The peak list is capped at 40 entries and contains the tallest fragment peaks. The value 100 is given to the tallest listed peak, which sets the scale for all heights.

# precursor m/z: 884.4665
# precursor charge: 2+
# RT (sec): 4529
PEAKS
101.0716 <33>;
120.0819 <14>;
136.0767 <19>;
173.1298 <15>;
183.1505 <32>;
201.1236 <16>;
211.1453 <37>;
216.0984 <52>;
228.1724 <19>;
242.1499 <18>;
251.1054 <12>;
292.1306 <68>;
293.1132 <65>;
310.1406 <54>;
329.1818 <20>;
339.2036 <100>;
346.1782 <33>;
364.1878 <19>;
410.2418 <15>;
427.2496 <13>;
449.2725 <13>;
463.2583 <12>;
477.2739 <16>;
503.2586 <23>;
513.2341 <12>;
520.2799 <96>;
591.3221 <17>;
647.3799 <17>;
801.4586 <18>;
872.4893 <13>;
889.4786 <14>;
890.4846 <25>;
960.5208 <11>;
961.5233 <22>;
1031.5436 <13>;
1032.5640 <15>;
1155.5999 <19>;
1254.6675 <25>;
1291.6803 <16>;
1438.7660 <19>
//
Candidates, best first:
#1 YSIIVAATASEAAPLQY | confident
PTMs: none | Molecular formula: C81H126N18O26 | Calculated mass: 1766.9091 Da | Intensity explained: 61% | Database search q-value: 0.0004 | Protein: ATP synthase subunit alpha, mitochondrial (ATP1, P07251) | Location: 265-281 | Taxon: Saccharomyces cerevisiae | Precursor neutral mass: 1766.918 Da | Order taken from the database: Y1-S2, V5-A6, A7-A12, P14-L15, Q16-Y17
Peak identities: {"339.2036": "internal PLQ", "520.2799": "y4", "292.1306": "y2-H2O", "293.1132": "y2-NH3", "310.1406": "y2", "346.1782": "b3-H2O", "101.0716": "Q immonium", "503.2586": "y4-NH3", "364.1878": "b3", "136.0767": "Y immonium", "242.1499": "internal VAA", "801.4586": "b8-H2O", "647.3799": "b6", "591.3221": "y5", "477.2739": "b4", "1291.6803": "y13", "410.2418": "internal APLQ", "872.4893": "b9-H2O", "251.1054": "b2"}

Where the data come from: The sample derives from Saccharomyces cerevisiae. Percoll-gradient purified mitochondria from YPGlyA-grown cells, guanidine lysis, acetone precipitation, tryptic digestion; Evosep One with Orbitrap Exploris 480, DDA positive mode; searches include phosphoadenosine (HKSTY) and phosphorylation variable modifications. Sample details: material: mitochondria; genotype: wild type; method: Orbitrap Exploris 480, DDA positive mode. The proteins underwent trypsin digestion. Fragmentation type: HCD.